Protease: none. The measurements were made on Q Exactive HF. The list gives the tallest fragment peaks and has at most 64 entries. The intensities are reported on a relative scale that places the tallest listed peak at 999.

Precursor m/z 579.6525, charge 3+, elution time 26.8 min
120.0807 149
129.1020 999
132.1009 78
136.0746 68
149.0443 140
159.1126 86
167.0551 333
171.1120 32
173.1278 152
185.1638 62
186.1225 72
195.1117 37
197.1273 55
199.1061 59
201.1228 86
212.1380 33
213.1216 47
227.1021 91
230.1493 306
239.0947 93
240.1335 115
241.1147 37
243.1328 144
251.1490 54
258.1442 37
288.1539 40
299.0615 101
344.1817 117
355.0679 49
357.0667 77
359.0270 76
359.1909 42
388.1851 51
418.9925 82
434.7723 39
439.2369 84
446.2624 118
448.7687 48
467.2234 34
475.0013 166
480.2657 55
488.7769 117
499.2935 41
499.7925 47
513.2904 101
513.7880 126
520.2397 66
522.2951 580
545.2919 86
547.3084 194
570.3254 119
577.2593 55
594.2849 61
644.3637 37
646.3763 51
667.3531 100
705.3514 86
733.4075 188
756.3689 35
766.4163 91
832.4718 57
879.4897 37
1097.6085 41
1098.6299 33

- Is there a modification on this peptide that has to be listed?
  No reportable modification.

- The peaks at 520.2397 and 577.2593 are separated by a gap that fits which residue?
  They sit 57.0196 apart, and that matches glycine (G) (residue mass 57.0215).

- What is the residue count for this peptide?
  Peptide length = 16 residues.

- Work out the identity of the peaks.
  132.1009 y1 | 446.2624 y4 | 547.3084 y5 | 646.3763 y6 | 733.4075 y7 | 832.4718 y8 | 258.1442 b2 | 520.2397 b4 | 577.2593 b5 | 705.3514 b6 | 171.1120 y2-H2O | 240.1335 b2-H2O | 241.1147 b2-NH3 | 388.1851 b3-NH3 | 230.1493 a2 | 288.1539 internal-SVT | 359.1909 internal-TKE | 120.0807 imm. F

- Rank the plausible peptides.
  {"KEFDGKSLVSVTKEGL": "confident"}

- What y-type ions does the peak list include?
  y1, y4, y5, y6, y7 and y8.